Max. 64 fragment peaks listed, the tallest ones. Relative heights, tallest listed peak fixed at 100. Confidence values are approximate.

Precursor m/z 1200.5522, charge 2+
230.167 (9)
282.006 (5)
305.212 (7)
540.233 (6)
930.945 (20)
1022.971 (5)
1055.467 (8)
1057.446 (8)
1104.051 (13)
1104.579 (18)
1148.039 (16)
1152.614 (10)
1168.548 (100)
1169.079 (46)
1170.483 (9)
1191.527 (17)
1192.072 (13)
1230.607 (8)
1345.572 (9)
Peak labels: 930.95 -> b12^2+ | 1148.04 -> b16^2+ | 1170.48 -> b8 | 1055.47 -> b7 | 1230.61 -> y9 | 305.21 -> whole tag | 540.23 -> y5 | 1022.97 -> b14^2+
Proposed sequence: [+304.2071]-SM[+15.9949]GSQEDDSGNK[+304.2071]PSSYS
Posterior probability: 0.90
Other candidates: -
PTMs: a TMTpro tag on the N-terminus, oxidation on M2 and a TMTpro tag on K12
Molecular formula: C85[13C]14H156N22[15N]4O40S
Calculated mass: 2399.1044 Da
Share of listed intensity explained: 24%
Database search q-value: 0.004
Measured neutral mass: 2399.090 Da

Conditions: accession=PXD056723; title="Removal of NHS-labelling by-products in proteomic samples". The study covers Homo sapiens and Bos taurus. The sample: strain: Expi293; material: cell line tryptic peptides; treatment: Tris quench. enzyme=trypsin. Acquired on Orbitrap Ascend with HCD.